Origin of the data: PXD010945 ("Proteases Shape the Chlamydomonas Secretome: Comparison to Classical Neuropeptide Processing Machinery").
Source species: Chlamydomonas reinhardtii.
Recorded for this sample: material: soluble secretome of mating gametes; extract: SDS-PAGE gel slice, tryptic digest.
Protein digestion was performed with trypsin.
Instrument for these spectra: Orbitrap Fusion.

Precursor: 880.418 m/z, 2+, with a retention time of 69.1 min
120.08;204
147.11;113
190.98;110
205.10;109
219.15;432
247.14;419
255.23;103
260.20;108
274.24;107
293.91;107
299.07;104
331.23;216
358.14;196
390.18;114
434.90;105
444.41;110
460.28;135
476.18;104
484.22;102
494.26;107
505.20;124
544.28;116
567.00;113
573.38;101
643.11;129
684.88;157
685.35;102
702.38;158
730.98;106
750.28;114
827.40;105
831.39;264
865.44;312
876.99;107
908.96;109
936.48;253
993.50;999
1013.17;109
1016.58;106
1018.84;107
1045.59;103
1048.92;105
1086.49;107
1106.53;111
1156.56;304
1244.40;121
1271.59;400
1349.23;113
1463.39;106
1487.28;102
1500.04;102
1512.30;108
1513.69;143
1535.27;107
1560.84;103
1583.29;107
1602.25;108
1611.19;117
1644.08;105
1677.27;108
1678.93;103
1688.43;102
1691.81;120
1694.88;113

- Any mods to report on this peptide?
  No modification to report.

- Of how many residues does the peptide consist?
  Its length is 16 residues.

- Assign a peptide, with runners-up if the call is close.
  1. VFGGQDYGAYNQEALK (confidence 99%)

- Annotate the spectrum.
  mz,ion
993.50,y9
219.15,a2
247.14,b2
1271.59,y11
865.44,y7
1156.56,y10
936.48,y8
331.23,y3
120.08,immonium F
358.14,internal GGQD
702.38,y6
1513.69,y14
460.28,y4
390.18,internal FGGQ
147.11,y1
205.10,internal FG
260.20,y2
685.35,y6-NH3

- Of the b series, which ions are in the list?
  b2.

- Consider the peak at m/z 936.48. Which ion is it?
  For m/z 936.48, the assignment is y8: the last 8 residues (AYNQEALK), charge 1+.